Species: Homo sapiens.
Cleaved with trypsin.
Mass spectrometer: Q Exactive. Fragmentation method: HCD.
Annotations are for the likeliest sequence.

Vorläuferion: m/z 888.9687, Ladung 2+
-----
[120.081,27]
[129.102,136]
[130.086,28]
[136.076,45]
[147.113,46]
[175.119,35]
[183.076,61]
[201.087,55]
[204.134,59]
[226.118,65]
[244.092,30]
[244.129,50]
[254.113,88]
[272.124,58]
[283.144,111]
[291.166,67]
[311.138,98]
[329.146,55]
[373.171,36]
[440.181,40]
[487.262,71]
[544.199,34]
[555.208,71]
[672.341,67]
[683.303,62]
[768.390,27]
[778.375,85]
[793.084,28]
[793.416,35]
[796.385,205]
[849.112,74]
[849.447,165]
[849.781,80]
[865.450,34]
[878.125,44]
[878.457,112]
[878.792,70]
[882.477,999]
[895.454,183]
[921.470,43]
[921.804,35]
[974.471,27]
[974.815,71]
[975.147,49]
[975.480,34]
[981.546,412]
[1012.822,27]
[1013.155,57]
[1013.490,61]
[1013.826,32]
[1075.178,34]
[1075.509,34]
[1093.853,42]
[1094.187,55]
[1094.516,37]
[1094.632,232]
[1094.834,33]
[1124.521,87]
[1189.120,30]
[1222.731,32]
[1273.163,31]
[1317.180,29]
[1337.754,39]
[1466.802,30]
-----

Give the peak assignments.
m/z 175.119: y1
m/z 487.262: y4
m/z 672.341: y6
m/z 882.477: y8
m/z 981.546: y9
m/z 1094.632: y10
m/z 1222.731: y11
m/z 1337.754: y12
m/z 1466.802: y13
m/z 311.138: b2
m/z 440.181: b3
m/z 555.208: b4
m/z 683.303: b5
m/z 796.385: b6
m/z 895.454: b7
m/z 865.450: y8-NH3
m/z 778.375: b6-H2O
m/z 975.480: b8-NH3
m/z 283.144: a2
m/z 768.390: a6
m/z 226.118: int QP
m/z 244.129: int DK
m/z 373.171: int EDK
m/z 120.081: immonium F
m/z 136.076: immonium Y

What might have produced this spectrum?
FYEDKIVPIGQPSQR [0.99]